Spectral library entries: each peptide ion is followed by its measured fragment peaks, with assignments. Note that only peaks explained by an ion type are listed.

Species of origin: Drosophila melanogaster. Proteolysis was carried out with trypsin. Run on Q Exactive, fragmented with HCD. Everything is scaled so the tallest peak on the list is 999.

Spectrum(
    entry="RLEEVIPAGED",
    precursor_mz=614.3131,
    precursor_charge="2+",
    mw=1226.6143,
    Mz=np.array([740.430, 712.435, 488.199, 627.346, 226.119, 355.161, 528.278, 245.077, 965.542, 880.525, 102.055, 599.351, 908.520, 134.045, 258.109, 320.108, 391.147, 470.188, 302.098, 937.550, 511.252, 263.087, 610.323, 399.235, 723.408, 500.284, 601.279]),
    int=np.array([999, 803, 630, 553, 390, 377, 256, 232, 185, 166, 159, 143, 138, 115, 80, 75, 71, 69, 61, 58, 57, 54, 49, 49, 40, 34, 29]),
    ion=["b6", "a6", "y5", "b5", "internal PAG", "internal PAGE", "b4", "y2-H2O", "b9", "a8", "immonium E", "a5", "b8", "y1", "internal AGE", "y3", "y4", "y5-H2O", "y3-H2O", "a9", "b4-NH3", "y2", "b5-NH3", "b3", "b6-NH3", "a4", "y6"]
)
Conf.: confident